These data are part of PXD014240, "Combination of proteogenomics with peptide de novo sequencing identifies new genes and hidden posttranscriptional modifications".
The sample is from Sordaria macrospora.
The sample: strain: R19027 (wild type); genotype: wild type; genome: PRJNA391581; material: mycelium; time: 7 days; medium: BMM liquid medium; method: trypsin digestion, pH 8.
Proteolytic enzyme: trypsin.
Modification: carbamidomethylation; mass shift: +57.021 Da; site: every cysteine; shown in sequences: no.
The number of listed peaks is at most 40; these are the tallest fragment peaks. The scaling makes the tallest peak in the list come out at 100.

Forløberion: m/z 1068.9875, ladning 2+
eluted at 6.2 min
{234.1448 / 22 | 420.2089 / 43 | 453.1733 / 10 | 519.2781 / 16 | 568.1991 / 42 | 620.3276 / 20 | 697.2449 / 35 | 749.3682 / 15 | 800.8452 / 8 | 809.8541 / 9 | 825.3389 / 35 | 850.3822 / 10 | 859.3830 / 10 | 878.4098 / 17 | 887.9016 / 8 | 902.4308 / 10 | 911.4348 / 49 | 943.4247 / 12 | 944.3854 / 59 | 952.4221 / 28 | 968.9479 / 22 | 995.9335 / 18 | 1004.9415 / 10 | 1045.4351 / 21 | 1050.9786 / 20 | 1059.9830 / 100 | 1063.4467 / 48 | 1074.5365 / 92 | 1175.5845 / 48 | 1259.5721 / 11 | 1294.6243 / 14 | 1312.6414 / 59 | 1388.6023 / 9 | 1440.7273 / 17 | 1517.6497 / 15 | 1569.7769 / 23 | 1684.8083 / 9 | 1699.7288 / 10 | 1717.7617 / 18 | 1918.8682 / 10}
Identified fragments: y2 234.1448 | y4 420.2089 | y5 519.2781 | y6 620.3276 | y7 749.3682 | y8 878.4098 | y10 1074.5365 | y11 1175.5845 | y12 1312.6414 | y13 1440.7273 | y14 1569.7769 | y15 1684.8083 | y16²⁺ 911.4348 | y17²⁺ 968.9479 | b4 453.1733 | b5 568.1991 | b6 697.2449 | b7 825.3389 | b9 1063.4467 | b11 1259.5721 | b12 1388.6023 | b13 1517.6497 | b14²⁺ 809.8541 | b15 1717.7617 | b15²⁺ 859.3830 | b16²⁺ 887.9016 | b17²⁺ 952.4221 | b18²⁺ 995.9335 | y12-H2O 1294.6243 | y16-H2O²⁺ 902.4308 | y17-H2O 1918.8682 | b8-H2O 944.3854 | b9-H2O 1045.4351 | b14-H2O²⁺ 800.8452 | b15-H2O²⁺ 850.3822 | b17-H2O²⁺ 943.4247 | parent-H2O²⁺ 1059.9830
Likeliest peptide: AEDHDEKHTPVEETVGESK (99%)
PTMs: none; Chemical formula: C88H137N25O37; Backbone bonds with an ion: 16 of 18; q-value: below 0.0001; Protein's organism: Sordaria macrospora; Neutral mass: 2135.960 Da; Order not fixed by the main ion series: A1-E2, P10-V11